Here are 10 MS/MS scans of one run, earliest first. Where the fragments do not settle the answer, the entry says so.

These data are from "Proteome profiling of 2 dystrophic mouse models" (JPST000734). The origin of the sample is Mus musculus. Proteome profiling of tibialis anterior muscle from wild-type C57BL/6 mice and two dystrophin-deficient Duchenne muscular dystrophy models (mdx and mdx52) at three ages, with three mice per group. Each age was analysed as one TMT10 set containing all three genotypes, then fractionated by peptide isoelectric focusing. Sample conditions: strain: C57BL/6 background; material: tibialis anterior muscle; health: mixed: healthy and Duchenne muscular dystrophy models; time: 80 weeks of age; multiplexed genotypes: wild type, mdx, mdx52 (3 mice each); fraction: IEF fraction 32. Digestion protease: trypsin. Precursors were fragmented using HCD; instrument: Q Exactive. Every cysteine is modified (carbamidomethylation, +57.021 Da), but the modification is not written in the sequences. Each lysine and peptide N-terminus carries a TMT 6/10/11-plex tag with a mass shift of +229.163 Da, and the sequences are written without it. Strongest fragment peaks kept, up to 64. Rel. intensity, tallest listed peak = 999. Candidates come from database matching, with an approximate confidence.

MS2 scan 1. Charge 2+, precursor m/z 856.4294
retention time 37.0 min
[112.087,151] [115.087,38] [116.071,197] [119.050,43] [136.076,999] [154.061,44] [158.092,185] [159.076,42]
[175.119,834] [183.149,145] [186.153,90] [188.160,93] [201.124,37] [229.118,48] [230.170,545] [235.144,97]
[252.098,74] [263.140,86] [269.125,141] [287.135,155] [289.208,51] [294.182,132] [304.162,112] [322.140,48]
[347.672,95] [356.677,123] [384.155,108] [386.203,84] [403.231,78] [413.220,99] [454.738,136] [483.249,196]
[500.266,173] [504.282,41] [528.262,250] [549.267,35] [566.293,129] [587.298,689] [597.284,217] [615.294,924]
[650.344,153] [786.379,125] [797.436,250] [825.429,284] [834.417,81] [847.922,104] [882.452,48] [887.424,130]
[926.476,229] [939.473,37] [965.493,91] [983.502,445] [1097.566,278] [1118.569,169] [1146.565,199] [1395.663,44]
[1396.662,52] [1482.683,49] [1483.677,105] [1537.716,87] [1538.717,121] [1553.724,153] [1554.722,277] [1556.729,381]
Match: SD[-18.0106]GGSPITGYYVER
P(correct): 70%
Not ruled out: S[-18.0106]DGGSPITGYYVER - 15%; something else - 15%
These differ only in where the modification sits.
Protein's organism: Mus musculus | Neutral mass: 1710.844 Da
Annotated peaks (top candidate): {"175.12": "y1", "304.16": "y2", "403.23": "y3", "566.29": "y4", "786.38": "y6", "887.42": "y7", "1097.57": "y9", "1395.66": "y13", "528.26": "b4", "615.29": "b5", "825.43": "b7", "926.48": "b8", "983.50": "b9", "1146.57": "b10", "158.09": "y1-NH3", "287.14": "y2-NH3", "386.20": "y3-NH3", "549.27": "y4-NH3", "597.28": "b5-H2O", "965.49": "b9-H2O", "289.21": "a1", "500.27": "a4", "587.30": "a5", "797.44": "a7", "1118.57": "a10", "847.92": "precursor-NH3^2", "159.08": "internal TG", "201.12": "internal VE-CO", "229.12": "internal VE", "235.14": "internal YV-CO", "263.14": "internal YV", "322.14": "internal TGY", "384.16": "internal GYY", "112.09": "R-NH3 immonium", "136.08": "Y immonium", "230.17": "cleaved tag", "1396.66": "y13 13C"}

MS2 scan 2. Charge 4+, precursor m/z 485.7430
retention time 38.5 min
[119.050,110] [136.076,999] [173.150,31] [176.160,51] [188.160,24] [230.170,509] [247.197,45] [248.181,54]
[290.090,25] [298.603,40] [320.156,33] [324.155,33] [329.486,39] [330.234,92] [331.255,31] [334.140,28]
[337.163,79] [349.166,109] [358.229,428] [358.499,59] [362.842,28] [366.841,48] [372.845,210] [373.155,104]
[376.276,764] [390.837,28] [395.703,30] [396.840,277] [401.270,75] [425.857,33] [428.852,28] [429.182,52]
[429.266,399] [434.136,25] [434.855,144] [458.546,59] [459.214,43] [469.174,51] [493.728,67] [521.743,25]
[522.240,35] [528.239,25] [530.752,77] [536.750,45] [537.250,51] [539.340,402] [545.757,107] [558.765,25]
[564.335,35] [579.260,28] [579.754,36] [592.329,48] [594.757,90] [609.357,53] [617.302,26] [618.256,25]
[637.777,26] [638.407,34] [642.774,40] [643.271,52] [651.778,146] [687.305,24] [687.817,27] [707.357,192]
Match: QAYDLQSDNVYK plus a calcium ion in place of two protons (+37.947 Da), site not determined
P(correct): 90%
Not ruled out: n/a
Protein's organism: Mus musculus | Neutral mass: 1938.943 Da
Annotated peaks: {"376.28": "y1", "539.34": "y2", "638.41": "y3", "617.30": "y8^2", "358.23": "b1", "429.27": "b2", "592.33": "b3", "707.36": "b4", "330.23": "a1", "401.27": "a2", "564.34": "a3", "136.08": "Y immonium", "230.17": "cleaved tag"}

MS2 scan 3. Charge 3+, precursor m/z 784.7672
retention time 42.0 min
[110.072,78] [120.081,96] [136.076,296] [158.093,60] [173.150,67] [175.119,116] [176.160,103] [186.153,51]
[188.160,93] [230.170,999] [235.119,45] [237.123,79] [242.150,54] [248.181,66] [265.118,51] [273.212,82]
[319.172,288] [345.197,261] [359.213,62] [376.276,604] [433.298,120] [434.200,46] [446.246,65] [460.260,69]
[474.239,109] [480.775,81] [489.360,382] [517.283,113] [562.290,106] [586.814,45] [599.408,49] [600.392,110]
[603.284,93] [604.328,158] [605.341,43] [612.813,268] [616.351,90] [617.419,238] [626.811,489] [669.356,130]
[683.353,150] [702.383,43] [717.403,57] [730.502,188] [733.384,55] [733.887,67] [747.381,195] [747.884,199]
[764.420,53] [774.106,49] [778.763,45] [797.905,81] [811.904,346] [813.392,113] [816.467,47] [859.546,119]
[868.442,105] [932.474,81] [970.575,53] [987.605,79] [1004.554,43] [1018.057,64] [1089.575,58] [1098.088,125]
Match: DEEKM[+31.9898]ELQEIQLK
P(correct): 45%
Not ruled out: DEEKM[+31.9898]EIQEIQLK - 45%
I/L variants: identical fragment masses.
Neutral mass: 2351.280 Da
Annotated peaks (top candidate): {"376.28": "y1", "489.36": "y2", "617.42": "y3", "730.50": "y4", "859.55": "y5", "987.61": "y6", "1004.55": "y12^2", "345.20": "b1", "474.24": "b2", "603.28": "b3", "480.78": "b4^2", "562.29": "b5^2", "626.81": "b6^2", "683.35": "b7^2", "747.38": "b8^2", "811.90": "b9^2", "868.44": "b10^2", "932.47": "b11^2", "599.41": "y3-H2O", "600.39": "y3-NH3", "970.58": "y6-NH3", "446.25": "a2", "778.76": "precursor-H2O^3", "242.15": "internal LQ", "616.35": "internal EEK", "230.17": "cleaved tag", "747.88": "b8^2 13C"}

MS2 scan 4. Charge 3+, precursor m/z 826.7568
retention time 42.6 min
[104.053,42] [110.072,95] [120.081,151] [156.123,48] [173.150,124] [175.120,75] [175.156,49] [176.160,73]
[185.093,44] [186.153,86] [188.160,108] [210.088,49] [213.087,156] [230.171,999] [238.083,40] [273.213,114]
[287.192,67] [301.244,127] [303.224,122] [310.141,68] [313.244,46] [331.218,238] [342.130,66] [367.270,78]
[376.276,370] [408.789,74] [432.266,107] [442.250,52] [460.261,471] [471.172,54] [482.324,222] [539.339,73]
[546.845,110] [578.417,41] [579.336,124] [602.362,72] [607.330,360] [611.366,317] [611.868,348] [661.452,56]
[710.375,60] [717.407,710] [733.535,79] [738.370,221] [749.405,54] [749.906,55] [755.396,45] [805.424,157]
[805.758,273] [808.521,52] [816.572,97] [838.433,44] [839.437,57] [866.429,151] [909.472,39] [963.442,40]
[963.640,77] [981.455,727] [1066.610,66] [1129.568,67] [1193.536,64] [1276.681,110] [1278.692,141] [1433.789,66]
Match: TEFMQDPDEEFM[+15.9949]KK
P(correct): 98%
Not ruled out: n/a
Error: +2.4 ppm | Intensity explained: 65% | Protein's organism: Mus musculus | Neutral mass: 2477.249 Da | Residues whose order the peaks leave open: P7-D8, E9-M12
Annotated peaks: {"376.28": "y1", "733.54": "y2", "367.27": "y2^2", "749.41": "y8^2", "331.22": "b1", "460.26": "b2", "607.33": "b3", "738.37": "b4", "866.43": "b5", "981.46": "b6", "1193.54": "b8", "816.57": "y3-CH4SO", "963.64": "y4-CH4SO", "717.41": "y8-CH4SO^2", "442.25": "b2-H2O", "963.44": "b6-H2O", "303.22": "a1", "432.27": "a2", "579.34": "a3", "710.38": "a4", "838.43": "a5", "805.42": "precursor-CH4SO^3", "342.13": "internal PDE", "471.17": "internal PDEE", "104.05": "M immonium", "120.08": "F immonium", "230.17": "cleaved tag", "749.91": "y8^2 13C", "805.76": "precursor-CH4SO^3 13C"}

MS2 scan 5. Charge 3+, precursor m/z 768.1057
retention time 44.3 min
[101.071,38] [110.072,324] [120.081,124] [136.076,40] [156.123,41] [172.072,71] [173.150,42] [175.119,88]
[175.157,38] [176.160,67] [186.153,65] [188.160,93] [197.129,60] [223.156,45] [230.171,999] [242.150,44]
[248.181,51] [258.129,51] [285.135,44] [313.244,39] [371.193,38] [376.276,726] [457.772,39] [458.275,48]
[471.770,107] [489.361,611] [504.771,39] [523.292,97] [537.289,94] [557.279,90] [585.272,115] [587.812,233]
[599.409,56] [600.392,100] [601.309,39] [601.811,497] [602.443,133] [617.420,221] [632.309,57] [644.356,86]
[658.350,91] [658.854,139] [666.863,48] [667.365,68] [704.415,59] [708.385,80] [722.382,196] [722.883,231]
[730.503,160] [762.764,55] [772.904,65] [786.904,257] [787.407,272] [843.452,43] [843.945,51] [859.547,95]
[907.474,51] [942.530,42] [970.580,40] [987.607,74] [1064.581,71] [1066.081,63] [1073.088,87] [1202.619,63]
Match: D[-18.0106]EEKMELQEIQLK
P(correct): 40%
Not ruled out: D[-18.0106]EEKMEIQEIQLK - 40%; DE[-18.0106]EKMELQEIQLK - 5%; DEE[-18.0106]KMELQEIQLK - 5%
Neutral mass: 2301.295 Da
Annotated peaks (top candidate): {"376.28": "y1", "489.36": "y2", "617.42": "y3", "730.50": "y4", "859.55": "y5", "987.61": "y6", "585.27": "b3", "942.53": "b4", "471.77": "b4^2", "537.29": "b5^2", "1202.62": "b6", "601.81": "b6^2", "658.35": "b7^2", "722.38": "b8^2", "786.90": "b9^2", "843.45": "b10^2", "907.47": "b11^2", "599.41": "y3-H2O", "600.39": "y3-NH3", "970.58": "y6-NH3", "557.28": "a3", "242.15": "internal LQ", "371.19": "internal ELQ", "101.07": "Q immonium", "230.17": "cleaved tag", "658.85": "b7^2 13C", "722.88": "b8^2 13C", "787.41": "b9^2 13C"}

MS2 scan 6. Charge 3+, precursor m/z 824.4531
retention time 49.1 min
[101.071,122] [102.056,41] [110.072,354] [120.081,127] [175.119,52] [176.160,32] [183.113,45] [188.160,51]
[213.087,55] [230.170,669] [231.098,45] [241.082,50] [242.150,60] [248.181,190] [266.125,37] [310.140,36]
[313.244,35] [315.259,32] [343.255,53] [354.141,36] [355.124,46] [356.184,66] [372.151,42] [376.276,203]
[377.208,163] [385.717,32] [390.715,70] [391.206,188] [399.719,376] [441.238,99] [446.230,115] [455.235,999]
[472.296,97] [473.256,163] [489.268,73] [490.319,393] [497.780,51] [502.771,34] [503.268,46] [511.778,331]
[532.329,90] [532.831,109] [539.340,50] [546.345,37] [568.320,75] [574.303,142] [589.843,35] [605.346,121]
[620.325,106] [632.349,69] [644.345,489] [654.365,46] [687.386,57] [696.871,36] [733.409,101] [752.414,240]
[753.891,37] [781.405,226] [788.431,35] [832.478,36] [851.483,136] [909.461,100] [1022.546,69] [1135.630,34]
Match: unidentified
Neutral mass: 2470.337 Da

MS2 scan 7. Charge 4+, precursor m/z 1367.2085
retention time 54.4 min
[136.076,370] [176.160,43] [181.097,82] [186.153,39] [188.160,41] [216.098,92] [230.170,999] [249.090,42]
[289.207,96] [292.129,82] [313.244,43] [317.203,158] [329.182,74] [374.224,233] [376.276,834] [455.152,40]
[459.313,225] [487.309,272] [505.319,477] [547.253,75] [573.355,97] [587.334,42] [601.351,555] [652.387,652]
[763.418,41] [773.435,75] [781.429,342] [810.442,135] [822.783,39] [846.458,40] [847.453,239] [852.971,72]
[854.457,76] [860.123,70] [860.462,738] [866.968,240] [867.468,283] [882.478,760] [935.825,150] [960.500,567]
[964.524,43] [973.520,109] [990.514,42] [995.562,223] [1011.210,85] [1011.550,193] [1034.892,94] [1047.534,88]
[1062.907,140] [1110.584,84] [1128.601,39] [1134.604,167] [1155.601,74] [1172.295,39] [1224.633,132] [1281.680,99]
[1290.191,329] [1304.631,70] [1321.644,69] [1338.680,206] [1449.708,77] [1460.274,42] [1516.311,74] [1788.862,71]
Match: SGINPFDSQEAKPYKNDPEILAM[+15.9949]TNLVSAYQNNDITEFEK isolated at M+2
P(correct): 40%
Not ruled out: SGINPFDSQEAKPYKNDPEILAM[+15.9949]TN[+0.9840]LVSAYQNNDITEFEK isolated at M+1 - 30%; SGINPFDSQEAKPYKNDPEILAM[+15.9949]TNLVSAYQ[+0.9840]NNDITEFEK isolated at M+1 - 15%; SGINPFDSQEAKPYKNDPEILAM[+15.9949]TNLVSAYQN[+0.9840]NDITEFEK isolated at M+1 - 5%
A deamidated peptide is hard to tell from a heavier isotope of the unmodified one.
Protein's organism: Mus musculus | Neutral mass: 5464.805 Da (M+2 peak)
Annotated peaks (top candidate): {"376.28": "y1", "505.32": "y2", "652.39": "y3", "781.43": "y4", "882.48": "y5", "995.56": "y6", "1110.58": "y7", "1224.63": "y8", "1338.68": "y9", "317.20": "b1", "374.22": "b2", "487.31": "b3", "601.35": "b4", "960.50": "b7", "1047.53": "b8", "1304.63": "b10", "866.97": "b12^2", "1290.19": "b17^2", "860.46": "b17^3", "935.83": "b19^3", "973.52": "b20^3", "1516.31": "b21^2", "1011.21": "b21^3", "1034.89": "b22^3", "1155.60": "b25^3", "763.42": "y4-H2O", "1321.64": "y9-NH3", "1449.71": "y10-NH3", "1281.68": "b17-NH3^2", "289.21": "a1", "459.31": "a3", "573.36": "a4", "216.10": "internal SQ", "249.09": "internal M[+15.9949]T", "292.13": "internal YQ", "329.18": "internal TNL", "587.33": "internal KND", "847.45": "internal PYKND", "136.08": "Y immonium", "230.17": "cleaved tag", "867.47": "b12^2 13C", "1011.55": "b21^3 13C"}

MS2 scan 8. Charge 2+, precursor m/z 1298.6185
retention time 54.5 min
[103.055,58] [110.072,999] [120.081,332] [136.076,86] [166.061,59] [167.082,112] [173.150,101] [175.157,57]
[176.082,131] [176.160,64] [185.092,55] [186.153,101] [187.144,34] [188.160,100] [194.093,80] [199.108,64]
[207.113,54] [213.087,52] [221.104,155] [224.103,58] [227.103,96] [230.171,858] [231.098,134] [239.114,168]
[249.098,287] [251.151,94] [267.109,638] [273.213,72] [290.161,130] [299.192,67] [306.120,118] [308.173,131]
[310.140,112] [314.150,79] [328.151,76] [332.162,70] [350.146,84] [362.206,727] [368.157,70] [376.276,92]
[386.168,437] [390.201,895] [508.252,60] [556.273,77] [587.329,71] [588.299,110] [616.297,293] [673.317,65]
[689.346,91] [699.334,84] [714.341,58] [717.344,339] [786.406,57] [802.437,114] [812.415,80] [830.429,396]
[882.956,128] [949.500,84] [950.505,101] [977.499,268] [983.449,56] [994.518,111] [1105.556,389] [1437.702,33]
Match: CPETLFQPSFIGM[+15.9949]ESAGIHET
P(correct): 85%
Not ruled out: CPETLFQP[+15.9949]SFIGMESAGIHET - 5%
These differ only in where the modification sits.
Error: +1.4 ppm | Intensity explained: 80% | Neutral mass: 2595.222 Da | Residues whose order the peaks leave open: P2-E3, P8-E14, S15-A16, G17-I18, H19-T21
Annotated peaks (top candidate): {"386.17": "y3", "556.27": "y5", "714.34": "y7", "390.20": "b1", "616.30": "b3", "717.34": "b4", "830.43": "b5", "977.50": "b6", "1105.56": "b7", "231.10": "y2-H2O", "368.16": "y3-H2O", "983.45": "y10-CH4SO", "699.33": "b4-H2O", "812.42": "b5-H2O", "362.21": "a1", "588.30": "a3", "689.35": "a4", "802.44": "a5", "949.50": "a6", "167.08": "internal PS-H2O", "185.09": "internal PS", "199.11": "internal PE-CO", "227.10": "internal PE", "239.11": "internal HE-CO", "249.10": "internal HE-H2O", "251.15": "internal IH", "267.11": "internal HE", "308.17": "internal GIH", "310.14": "internal PET-H2O", "314.15": "internal PSF-H2O", "328.15": "internal PET", "332.16": "internal PSF", "110.07": "H immonium", "120.08": "F immonium", "230.17": "cleaved tag", "950.51": "a6 13C"}

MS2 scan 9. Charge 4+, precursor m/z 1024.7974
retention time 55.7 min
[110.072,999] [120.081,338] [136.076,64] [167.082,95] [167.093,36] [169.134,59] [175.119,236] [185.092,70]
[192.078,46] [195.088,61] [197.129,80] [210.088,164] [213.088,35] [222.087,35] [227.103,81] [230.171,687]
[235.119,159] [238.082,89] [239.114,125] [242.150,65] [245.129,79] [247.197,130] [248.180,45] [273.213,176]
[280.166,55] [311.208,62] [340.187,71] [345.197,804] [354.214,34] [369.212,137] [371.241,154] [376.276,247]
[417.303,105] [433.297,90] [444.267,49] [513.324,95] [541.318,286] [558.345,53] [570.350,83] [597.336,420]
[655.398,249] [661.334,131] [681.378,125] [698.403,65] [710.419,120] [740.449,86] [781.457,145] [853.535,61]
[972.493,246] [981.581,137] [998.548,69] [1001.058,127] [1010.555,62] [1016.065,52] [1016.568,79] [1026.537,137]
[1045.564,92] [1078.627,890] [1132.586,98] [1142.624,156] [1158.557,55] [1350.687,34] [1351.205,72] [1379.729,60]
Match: DPVRTN[+0.9840]FDAFPDKVAIQLNDTHPSLAIPELM[+15.9949]R
P(correct): 40%
Not ruled out: DPVRTNFDAFPDKVAIQLN[+0.9840]DTHPSLAIPELM[+15.9949]R - 10%; something else - 50%
Neutral mass: 4095.160 Da
Annotated peaks (top candidate): {"175.12": "y1", "661.33": "y5", "1045.56": "y9", "1142.62": "y10", "345.20": "b1", "541.32": "b3", "371.24": "y3-CH4SO", "597.34": "y5-CH4SO", "710.42": "y6-CH4SO", "781.46": "y7-CH4SO", "1078.63": "y10-CH4SO", "1158.56": "b8-NH3", "513.32": "a3", "340.19": "internal IPE", "369.21": "internal PSLA", "740.45": "internal PDKVA", "853.54": "internal PDKVAI", "110.07": "H immonium", "120.08": "F immonium", "230.17": "cleaved tag"}

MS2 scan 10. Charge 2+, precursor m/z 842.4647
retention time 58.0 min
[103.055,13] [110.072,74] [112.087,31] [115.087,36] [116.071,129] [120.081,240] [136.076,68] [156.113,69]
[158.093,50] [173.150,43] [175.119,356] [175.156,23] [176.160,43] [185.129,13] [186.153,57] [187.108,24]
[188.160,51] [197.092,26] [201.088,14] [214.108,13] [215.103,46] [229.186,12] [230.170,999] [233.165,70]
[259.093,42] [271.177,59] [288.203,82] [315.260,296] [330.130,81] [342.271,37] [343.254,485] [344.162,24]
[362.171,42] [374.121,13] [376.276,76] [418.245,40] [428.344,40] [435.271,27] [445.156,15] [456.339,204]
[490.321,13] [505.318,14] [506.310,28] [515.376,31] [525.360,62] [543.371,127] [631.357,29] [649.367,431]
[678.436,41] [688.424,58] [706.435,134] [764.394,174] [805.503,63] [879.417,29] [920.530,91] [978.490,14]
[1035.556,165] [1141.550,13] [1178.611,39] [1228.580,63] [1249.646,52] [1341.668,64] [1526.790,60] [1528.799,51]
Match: LLSYVDDE[+14.0157]AFIR
P(correct): 90%
Not ruled out: n/a
Error: +3.9 ppm | Intensity explained: 84% | Neutral mass: 1682.915 Da | Residues whose order the peaks leave open: none
Annotated peaks: {"175.12": "y1", "288.20": "y2", "435.27": "y3", "506.31": "y4", "649.37": "y5", "764.39": "y6", "879.42": "y7", "978.49": "y8", "1141.55": "y9", "1228.58": "y10", "1341.67": "y11", "343.25": "b1", "456.34": "b2", "543.37": "b3", "706.44": "b4", "805.50": "b5", "920.53": "b6", "1035.56": "b7", "1178.61": "b8", "1249.65": "b9", "158.09": "y1-NH3", "271.18": "y2-NH3", "418.25": "y3-NH3", "631.36": "y5-H2O", "525.36": "b3-H2O", "688.42": "b4-H2O", "315.26": "a1", "428.34": "a2", "515.38": "a3", "678.44": "a4", "187.11": "internal VD-CO", "215.10": "internal VD", "259.09": "internal DE[+14.0157]", "330.13": "internal VDD", "344.16": "internal E[+14.0157]AF-H2O", "362.17": "internal E[+14.0157]AF", "374.12": "internal DDE[+14.0157]", "445.16": "internal DDE[+14.0157]A", "112.09": "R-NH3 immonium", "120.08": "F immonium", "136.08": "Y immonium", "230.17": "cleaved tag"}